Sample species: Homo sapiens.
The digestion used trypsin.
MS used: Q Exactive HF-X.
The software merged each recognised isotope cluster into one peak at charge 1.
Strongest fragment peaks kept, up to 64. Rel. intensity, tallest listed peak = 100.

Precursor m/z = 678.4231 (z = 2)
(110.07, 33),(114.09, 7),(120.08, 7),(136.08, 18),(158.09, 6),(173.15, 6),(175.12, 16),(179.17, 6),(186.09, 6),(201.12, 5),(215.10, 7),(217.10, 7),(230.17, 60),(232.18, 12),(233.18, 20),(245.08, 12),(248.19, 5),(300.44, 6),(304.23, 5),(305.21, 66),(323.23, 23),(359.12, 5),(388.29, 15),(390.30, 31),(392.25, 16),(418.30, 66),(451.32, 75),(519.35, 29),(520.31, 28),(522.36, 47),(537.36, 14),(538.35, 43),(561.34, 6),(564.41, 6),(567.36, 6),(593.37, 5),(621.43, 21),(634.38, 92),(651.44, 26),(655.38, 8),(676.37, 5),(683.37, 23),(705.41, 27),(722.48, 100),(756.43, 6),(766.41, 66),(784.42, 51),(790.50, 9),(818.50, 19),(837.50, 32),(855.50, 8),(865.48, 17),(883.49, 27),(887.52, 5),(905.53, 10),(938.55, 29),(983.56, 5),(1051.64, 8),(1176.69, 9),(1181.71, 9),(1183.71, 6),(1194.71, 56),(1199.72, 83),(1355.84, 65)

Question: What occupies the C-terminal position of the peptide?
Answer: K, lysine.

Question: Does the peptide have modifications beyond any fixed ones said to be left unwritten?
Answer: Yes, modified as follows: a TMTpro tag on the N-terminus, deamidation on N3 and a TMTpro tag on K7.

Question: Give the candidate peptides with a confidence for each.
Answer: [TMTpro]-LTN[Deamidated]ALSK[TMTpro], very strong, 99%

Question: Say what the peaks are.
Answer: 305.21 (intact tag) | 390.30 (a1) | 418.30 (b1) | 451.32 (y1) | 519.35 (b2) | 538.35 (y2) | 634.38 (b3) | 651.44 (y3) | 705.41 (b4) | 722.48 (y4) | 790.50 (a5) | 818.50 (b5) | 837.50 (y5) | 887.52 (b6-H2O) | 905.53 (b6) | 938.55 (y6) | 1355.84 (parent)

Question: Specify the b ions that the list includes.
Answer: b1, b2, b3, b4, b5 and b6.

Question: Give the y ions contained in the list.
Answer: y1, y2, y3, y4, y5 and y6.

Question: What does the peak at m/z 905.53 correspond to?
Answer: m/z 905.53 = b6; the first 6 residues (LTNALS), charge 1+.